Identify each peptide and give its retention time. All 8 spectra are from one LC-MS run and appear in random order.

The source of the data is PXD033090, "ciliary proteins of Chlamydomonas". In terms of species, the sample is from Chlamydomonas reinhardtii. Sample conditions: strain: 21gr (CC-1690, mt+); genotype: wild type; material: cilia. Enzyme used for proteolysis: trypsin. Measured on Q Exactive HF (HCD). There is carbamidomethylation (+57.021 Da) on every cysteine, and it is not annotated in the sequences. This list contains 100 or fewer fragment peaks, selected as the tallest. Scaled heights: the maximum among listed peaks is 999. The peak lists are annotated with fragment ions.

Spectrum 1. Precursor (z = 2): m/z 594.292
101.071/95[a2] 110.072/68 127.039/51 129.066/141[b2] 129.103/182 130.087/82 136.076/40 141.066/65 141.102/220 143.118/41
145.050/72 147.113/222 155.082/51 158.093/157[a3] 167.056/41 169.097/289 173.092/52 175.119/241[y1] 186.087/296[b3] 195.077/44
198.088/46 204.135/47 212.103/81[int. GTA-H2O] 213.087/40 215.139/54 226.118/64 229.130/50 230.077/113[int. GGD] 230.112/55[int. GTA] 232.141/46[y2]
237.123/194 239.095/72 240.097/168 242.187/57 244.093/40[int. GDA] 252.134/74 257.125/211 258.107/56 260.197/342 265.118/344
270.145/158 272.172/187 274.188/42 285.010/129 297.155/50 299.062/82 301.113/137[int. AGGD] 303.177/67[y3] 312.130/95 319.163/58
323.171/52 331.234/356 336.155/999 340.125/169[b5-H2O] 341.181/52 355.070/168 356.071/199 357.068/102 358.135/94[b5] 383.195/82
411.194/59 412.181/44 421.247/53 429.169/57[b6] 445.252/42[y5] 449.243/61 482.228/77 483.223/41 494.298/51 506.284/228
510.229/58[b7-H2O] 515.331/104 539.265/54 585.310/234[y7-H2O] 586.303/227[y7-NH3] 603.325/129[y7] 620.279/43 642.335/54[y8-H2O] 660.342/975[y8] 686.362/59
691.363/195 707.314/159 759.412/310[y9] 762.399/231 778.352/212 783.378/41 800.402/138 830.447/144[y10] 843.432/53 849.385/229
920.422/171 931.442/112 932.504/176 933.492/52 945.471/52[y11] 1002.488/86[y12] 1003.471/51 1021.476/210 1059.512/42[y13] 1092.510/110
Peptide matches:
  GAGGDAVGGTAAAGR (99%)
Recorded at 6.9 min

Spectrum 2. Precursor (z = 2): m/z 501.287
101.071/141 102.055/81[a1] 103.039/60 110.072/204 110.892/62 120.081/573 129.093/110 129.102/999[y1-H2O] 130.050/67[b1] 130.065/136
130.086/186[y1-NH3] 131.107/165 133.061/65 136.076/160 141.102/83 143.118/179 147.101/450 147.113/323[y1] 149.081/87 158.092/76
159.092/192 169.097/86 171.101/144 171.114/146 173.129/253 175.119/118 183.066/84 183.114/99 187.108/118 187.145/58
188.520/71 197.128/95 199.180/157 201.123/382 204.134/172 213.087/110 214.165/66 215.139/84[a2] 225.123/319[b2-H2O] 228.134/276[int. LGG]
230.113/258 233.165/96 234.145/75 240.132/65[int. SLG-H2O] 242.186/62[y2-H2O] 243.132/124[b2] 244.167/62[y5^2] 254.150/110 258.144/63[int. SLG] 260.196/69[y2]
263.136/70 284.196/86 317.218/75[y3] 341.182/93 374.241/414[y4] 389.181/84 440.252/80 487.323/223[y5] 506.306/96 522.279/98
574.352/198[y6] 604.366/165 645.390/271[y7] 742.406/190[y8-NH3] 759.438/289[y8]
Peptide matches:
  (+42.01)-SLNASLGGLK (99%)
Recorded at 96.6 min

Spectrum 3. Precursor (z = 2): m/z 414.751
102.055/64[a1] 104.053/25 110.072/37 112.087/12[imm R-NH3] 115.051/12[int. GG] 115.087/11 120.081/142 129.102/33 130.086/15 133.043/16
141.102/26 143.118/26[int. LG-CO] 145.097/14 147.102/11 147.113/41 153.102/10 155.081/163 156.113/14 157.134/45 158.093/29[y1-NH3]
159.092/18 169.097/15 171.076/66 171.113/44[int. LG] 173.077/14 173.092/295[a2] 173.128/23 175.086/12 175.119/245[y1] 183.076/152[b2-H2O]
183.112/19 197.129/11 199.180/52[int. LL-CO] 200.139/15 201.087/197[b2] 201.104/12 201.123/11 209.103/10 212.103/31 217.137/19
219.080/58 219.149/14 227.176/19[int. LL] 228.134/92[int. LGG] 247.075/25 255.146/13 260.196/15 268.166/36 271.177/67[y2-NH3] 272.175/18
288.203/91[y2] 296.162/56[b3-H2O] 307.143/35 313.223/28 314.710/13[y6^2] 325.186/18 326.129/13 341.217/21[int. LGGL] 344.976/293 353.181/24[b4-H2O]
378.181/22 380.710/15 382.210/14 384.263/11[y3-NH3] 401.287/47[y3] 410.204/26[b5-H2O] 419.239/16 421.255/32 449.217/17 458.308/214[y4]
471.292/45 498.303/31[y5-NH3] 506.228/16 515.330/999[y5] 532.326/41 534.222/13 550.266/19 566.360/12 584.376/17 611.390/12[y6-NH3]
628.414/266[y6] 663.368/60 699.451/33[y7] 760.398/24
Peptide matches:
  EALGGLLR (99%)
Recorded at 63.5 min

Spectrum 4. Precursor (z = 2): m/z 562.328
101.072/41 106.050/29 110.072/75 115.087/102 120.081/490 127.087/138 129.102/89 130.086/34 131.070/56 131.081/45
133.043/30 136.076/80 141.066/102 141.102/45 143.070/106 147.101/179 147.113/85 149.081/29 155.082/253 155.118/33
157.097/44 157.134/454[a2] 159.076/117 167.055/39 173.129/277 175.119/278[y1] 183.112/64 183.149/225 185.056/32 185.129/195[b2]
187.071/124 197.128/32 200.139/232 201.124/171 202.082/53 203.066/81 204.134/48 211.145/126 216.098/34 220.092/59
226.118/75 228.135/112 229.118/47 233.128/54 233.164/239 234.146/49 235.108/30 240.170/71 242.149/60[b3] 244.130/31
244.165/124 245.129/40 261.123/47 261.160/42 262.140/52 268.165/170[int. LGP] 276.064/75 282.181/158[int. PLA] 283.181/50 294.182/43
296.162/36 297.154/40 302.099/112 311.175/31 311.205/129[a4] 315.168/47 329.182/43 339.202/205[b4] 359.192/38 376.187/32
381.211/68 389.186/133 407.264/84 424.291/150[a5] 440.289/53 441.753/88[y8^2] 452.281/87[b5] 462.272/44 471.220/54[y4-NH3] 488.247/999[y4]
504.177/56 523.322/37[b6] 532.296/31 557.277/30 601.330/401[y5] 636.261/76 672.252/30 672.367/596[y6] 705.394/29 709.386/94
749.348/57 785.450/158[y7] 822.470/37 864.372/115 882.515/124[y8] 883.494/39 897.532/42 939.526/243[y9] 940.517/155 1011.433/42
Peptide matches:
  ALGPLAIPSER (99%)
Further peaks fit a co-eluting peptide: ADDLTNLFSK (2+), giving y1 147.11, b2 187.07, y2 234.15, b3 302.10, y3 381.21, y6 709.39, y7 822.47
Recorded at 95.2 min

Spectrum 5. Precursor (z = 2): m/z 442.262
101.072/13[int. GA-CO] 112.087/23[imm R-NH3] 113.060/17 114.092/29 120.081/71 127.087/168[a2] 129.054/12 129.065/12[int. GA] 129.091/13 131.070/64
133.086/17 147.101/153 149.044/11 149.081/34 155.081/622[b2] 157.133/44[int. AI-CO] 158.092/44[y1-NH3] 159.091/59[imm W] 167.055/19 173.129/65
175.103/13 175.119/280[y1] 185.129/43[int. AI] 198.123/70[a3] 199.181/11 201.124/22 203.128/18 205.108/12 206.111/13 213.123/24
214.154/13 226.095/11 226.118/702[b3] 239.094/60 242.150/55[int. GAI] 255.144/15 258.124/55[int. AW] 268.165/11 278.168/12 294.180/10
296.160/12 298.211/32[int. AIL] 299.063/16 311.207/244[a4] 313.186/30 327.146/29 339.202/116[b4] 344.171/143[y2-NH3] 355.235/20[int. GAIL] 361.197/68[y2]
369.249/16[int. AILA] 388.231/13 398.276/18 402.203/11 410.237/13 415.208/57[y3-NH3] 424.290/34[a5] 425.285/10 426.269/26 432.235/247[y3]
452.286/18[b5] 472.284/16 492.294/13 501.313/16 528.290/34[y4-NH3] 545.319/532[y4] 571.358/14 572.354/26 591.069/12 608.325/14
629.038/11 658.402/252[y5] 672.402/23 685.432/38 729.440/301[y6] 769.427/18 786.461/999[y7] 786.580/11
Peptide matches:
  PGAILAWR (90%)
Recorded at 74.6 min

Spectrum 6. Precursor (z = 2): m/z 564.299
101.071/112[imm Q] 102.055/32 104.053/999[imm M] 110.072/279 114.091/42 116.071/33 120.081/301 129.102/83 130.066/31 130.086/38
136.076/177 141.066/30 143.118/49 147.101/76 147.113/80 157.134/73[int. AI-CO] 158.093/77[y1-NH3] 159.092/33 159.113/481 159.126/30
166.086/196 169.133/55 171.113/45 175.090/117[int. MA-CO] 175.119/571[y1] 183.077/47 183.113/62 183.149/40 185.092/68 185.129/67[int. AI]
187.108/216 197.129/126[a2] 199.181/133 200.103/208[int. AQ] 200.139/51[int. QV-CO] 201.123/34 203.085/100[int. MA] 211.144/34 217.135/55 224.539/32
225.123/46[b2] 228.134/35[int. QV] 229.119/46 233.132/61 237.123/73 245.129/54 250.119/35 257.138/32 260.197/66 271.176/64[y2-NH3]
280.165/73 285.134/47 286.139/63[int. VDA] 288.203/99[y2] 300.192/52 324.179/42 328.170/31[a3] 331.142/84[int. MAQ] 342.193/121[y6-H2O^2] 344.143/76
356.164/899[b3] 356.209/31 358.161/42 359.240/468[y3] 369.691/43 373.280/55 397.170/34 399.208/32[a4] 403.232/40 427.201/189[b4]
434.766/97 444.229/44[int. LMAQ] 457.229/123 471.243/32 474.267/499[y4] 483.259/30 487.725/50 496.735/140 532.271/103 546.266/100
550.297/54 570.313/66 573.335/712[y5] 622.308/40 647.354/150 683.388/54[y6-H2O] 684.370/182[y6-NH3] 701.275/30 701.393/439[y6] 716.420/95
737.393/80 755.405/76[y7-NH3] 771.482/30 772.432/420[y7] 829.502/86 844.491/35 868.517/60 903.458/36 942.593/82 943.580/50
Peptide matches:
  (-17.03)-QLMAQVDAIR (99%)
Recorded at 110.8 min

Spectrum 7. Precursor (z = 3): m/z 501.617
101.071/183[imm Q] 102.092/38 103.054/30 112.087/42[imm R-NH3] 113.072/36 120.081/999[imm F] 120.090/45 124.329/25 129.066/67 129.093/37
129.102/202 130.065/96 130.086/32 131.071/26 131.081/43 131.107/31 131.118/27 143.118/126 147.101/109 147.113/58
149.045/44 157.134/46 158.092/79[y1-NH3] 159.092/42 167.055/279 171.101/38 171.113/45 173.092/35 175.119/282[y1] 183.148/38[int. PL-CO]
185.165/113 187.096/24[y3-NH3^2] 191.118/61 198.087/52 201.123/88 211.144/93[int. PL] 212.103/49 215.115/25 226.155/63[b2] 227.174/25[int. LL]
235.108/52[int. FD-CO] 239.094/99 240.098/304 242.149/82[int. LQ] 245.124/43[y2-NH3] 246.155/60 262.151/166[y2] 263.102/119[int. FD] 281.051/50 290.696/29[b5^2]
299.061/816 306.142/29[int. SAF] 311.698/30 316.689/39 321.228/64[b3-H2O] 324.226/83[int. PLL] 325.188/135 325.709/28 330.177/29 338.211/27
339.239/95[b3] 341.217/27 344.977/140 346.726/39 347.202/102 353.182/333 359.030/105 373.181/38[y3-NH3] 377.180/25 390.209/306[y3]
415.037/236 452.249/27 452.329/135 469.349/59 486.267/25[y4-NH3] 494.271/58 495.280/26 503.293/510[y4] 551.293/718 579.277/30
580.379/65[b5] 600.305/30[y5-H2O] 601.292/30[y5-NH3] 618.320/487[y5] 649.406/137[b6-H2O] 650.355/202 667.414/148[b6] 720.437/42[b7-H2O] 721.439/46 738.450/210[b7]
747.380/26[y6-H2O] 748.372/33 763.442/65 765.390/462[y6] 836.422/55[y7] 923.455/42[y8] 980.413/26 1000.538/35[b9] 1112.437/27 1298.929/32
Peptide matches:
  KPLLQSAFDLQSR (99%)
Recorded at 92.2 min

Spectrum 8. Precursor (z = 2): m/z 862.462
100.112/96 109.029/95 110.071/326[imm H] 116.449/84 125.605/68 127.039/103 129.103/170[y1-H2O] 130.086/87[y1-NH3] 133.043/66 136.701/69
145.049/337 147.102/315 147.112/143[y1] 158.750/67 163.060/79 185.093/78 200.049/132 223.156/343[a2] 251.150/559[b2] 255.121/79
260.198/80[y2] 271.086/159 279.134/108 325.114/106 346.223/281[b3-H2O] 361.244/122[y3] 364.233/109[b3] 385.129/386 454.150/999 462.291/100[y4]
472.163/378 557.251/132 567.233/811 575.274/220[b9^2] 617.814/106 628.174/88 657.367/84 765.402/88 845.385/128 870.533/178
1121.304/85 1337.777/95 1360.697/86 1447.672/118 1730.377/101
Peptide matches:
  HLLYEHQNNITTLK (99%)
Recorded at 44.0 min